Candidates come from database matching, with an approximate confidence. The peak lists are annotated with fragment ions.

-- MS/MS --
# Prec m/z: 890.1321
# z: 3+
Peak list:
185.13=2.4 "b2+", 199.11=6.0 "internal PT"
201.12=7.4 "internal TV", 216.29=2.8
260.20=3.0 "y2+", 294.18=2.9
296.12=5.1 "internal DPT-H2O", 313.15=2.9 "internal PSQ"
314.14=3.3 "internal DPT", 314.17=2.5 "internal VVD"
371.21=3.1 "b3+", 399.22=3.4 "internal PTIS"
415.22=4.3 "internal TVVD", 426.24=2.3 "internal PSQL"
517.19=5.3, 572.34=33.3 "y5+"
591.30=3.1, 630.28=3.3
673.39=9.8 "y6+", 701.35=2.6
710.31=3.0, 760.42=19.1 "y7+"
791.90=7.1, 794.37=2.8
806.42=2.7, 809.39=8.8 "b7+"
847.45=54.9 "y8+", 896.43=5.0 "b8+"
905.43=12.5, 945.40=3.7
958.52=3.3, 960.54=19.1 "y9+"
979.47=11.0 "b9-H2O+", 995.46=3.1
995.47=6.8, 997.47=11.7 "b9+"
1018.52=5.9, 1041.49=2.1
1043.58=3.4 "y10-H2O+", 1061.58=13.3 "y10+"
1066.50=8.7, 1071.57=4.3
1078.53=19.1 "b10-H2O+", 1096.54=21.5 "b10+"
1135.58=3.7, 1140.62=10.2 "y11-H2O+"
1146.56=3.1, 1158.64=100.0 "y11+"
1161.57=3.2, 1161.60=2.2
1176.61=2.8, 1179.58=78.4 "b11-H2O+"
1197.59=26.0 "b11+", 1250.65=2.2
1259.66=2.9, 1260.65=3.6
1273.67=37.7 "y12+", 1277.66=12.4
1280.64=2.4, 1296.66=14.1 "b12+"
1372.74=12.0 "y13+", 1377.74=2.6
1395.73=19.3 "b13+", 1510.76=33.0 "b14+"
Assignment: LAWVSHDSTVTVVDPTISSTPSQLK
Est. probability: 99%
Mods: none; Formula: C118H190N30O40; Precursor mass error: -0.4 ppm; Matched intensity: 83%; Bond coverage: 17 of 24; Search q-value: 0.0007; Source protein: Actin-related protein 2/3 complex subunit (arpc1a, Q7ZUQ0); Species: Danio rerio; Precursor neutral mass: 2667.374 Da; Residues the ladder does not order: L1-A2, V4-D7, P21-Q23, L24-K25

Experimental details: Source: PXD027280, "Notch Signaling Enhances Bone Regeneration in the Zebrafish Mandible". Sample from Danio rerio. Experimental condition: material: regenerating mandible tissue. Proteolytic enzyme: trypsin. Instrument for these spectra: Q Exactive HF. The peak lists were processed by MaxQuant, which moves fragments of known charge to their 1+ m/z.